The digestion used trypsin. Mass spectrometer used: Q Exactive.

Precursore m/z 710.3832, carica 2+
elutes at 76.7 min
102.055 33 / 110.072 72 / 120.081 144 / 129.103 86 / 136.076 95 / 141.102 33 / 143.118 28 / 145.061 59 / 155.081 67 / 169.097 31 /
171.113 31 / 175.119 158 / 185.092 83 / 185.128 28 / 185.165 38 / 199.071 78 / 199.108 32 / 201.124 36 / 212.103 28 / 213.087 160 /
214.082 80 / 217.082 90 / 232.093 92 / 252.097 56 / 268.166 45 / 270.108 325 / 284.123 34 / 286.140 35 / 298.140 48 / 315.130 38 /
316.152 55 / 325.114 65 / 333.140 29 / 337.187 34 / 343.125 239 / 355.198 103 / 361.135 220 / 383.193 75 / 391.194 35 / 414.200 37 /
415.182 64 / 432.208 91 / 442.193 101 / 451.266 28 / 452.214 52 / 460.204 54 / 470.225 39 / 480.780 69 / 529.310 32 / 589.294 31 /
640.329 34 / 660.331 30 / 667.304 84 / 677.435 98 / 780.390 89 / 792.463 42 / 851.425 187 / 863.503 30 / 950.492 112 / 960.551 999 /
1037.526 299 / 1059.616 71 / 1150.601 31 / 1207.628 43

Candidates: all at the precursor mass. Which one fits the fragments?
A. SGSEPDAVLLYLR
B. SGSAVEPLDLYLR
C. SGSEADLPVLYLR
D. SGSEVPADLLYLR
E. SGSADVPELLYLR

Option D, SGSEVPADLLYLR.

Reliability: highly likely, 90%
Assignments: 175.119 -> y1, 451.266 -> y3, 677.435 -> y5, 792.463 -> y6, 863.503 -> y7, 960.551 -> y8, 480.780 -> y8 2+, 1059.616 -> y9, 145.061 -> b2, 232.093 -> b3, 361.135 -> b4, 460.204 -> b5, 214.082 -> b3-H2O, 343.125 -> b4-H2O, 442.193 -> b5-H2O, 333.140 -> a4, 432.208 -> a5, 141.102 -> PA-CO internal, 169.097 -> PA internal, 199.071 -> SE-H2O internal, 217.082 -> SE internal, 268.166 -> VPA internal, 284.123 -> PAD internal, 298.140 -> SEV-H2O internal, 316.152 -> SEV internal, 102.055 -> E immonium, 136.076 -> Y immonium
Apparently also in the isolation window: DPGLSVAIFESER (2+, m/z 710.36): 213.087 -> b2, 270.108 -> b3, 383.193 -> b4, 391.194 -> y3, 470.225 -> b5, 640.329 -> b7, 667.304 -> y5, 780.390 -> y6, 851.425 -> y7, 950.492 -> y8, 1037.526 -> y9, 1207.628 -> y11